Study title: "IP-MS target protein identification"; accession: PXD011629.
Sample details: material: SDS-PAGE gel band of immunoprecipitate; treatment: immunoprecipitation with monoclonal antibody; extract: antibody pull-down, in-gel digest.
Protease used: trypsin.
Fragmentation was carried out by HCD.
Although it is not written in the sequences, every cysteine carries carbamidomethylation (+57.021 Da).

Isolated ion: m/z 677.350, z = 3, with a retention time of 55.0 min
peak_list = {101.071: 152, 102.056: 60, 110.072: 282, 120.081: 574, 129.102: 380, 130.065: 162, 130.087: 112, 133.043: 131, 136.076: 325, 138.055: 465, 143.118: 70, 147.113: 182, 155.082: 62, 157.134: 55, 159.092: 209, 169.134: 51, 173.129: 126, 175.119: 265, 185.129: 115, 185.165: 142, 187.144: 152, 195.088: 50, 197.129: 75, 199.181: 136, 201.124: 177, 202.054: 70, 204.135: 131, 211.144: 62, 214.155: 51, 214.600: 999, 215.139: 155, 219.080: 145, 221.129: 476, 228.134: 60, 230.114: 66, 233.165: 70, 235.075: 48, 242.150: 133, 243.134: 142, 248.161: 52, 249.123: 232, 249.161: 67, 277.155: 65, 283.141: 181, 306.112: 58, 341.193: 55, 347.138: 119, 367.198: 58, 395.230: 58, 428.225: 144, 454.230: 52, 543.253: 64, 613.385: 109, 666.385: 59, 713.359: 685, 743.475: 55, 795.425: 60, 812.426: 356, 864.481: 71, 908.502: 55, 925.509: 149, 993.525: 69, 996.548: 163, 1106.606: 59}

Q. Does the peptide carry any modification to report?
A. Yes, the peptide bears oxidation on M2.

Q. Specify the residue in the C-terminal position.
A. Lysine (K)

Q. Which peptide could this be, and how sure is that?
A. AM(ox)QLSWTSLALVGIDSHGK
Match confidence: 99%
Alternatives: none close

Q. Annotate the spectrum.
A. {"Q immonium": 101.071, "H immonium": 110.072, "y1-H2O": 129.102, "y1-NH3": 130.087, "y1": 147.113, "b2-CH4SO": 155.082, "W immonium": 159.092, "y2": 204.135, "b2": 219.080, "b3-CH4SO": 283.141, "y3": 341.193, "b3": 347.138, "y4": 428.225, "y5": 543.253, "y7": 713.359, "y8": 812.426, "y9": 925.509, "y10": 996.548}

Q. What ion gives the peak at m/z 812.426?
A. m/z 812.426, ion y8, the last 8 residues (VGIDSHGK), charge 1+.

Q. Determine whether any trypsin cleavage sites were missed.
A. No missed sites.